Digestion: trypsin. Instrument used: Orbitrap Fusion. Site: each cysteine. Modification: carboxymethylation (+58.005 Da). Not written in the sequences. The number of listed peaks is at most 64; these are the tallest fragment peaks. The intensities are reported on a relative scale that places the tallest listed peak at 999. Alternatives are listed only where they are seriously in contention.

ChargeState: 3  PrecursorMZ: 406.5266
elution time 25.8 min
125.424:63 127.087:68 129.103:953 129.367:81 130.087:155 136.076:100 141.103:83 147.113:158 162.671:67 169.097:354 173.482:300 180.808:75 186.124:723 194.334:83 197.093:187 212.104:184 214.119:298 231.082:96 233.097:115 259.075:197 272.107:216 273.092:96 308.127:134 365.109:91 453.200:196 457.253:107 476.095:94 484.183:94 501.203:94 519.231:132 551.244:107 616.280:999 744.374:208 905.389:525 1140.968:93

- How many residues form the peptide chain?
  Length: 10 residues.

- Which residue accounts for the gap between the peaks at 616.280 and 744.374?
  Gap of 128.094 observed, consistent with residue mass 128.095 for lysine (K).

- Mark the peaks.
  129.103 -> y1-H2O; 130.087 -> y1-NH3; 147.113 -> y1; 186.124 -> a2; 197.093 -> b2-NH3; 212.104 -> PN internal; 214.119 -> b2; 231.082 -> PC-CO internal; 259.075 -> PC internal; 308.127 -> y2; 453.200 -> y7++; 519.231 -> y4; 551.244 -> y9-NH3++; 616.280 -> y5; 744.374 -> y6; 905.389 -> y7

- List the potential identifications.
  * VNVCKPNPCK: confident

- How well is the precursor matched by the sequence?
  The error is 0.0 ppm relative to the theoretical m/z of 406.5266.

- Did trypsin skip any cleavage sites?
  No missed cleavages.

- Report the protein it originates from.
  Sushi, von Willebrand factor type A, EGF and pentraxin domain-containing protein 1,Adhesive plaque matrix protein 2,Fibropellin-1,Neurogenic locus notch homolog protein 1 (MEDL_52872, A0A8S3UDP5), residues 349 to 358 (other genes whose proteins hold it: 3).